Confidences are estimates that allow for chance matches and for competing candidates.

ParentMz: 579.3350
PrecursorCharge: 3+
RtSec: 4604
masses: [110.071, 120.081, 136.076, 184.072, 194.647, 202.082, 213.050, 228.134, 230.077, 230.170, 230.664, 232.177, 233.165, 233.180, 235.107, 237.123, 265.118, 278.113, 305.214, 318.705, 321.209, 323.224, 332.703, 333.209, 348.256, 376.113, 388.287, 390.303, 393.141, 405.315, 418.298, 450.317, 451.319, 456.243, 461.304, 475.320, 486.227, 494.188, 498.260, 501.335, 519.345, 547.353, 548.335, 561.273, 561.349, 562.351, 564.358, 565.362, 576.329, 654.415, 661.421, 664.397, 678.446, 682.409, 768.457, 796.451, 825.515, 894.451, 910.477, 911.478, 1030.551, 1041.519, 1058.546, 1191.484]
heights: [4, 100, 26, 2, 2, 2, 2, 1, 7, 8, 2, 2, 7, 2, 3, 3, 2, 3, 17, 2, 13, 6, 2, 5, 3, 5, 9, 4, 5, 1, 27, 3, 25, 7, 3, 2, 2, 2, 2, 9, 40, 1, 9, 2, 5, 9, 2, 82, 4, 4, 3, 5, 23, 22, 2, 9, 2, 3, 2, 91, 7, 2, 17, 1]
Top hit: (+304.21)-LTYNDFINK(+304.21)
How sure: very strong
Mods: a TMTpro tag on the N-terminus and a TMTpro tag on K9; Elemental formula: C68[13C]14H128N14[15N]4O22; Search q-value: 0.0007; Observed mass: 1734.983 Da; Peptide ends: one end was not made by the enzyme
Peak identities:
m/z 451.319: y1
m/z 565.362: y2
m/z 678.446: y3
m/z 825.515: y4
m/z 418.298: b1
m/z 519.345: b2
m/z 682.409: b3
m/z 796.451: b4
m/z 911.478: b5
m/z 1058.546: b6
m/z 547.353: y2-H2O
m/z 548.335: y2-NH3
m/z 661.421: y3-NH3
m/z 501.335: b2-H2O
m/z 664.397: b3-H2O
m/z 894.451: b5-NH3
m/z 1041.519: b6-NH3
m/z 390.303: a1
m/z 654.415: a3
m/z 768.457: a4
m/z 1030.551: a6
m/z 202.082: int ND-CO
m/z 228.134: int IN
m/z 230.077: int ND
m/z 237.123: int TY-CO
m/z 265.118: int TY
m/z 278.113: int YN
m/z 393.141: int YND
m/z 494.188: int TYND
m/z 120.081: immonium F
m/z 136.076: immonium Y
m/z 305.214: whole tag

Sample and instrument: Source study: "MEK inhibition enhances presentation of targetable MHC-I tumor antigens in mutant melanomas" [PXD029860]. Sample species: Homo sapiens. Sample conditions: strain: SK-MEL-28; material: melanoma cells. Proteins were subjected to digestion with trypsin. Spectra were recorded on Orbitrap Exploris 480 using HCD fragmentation.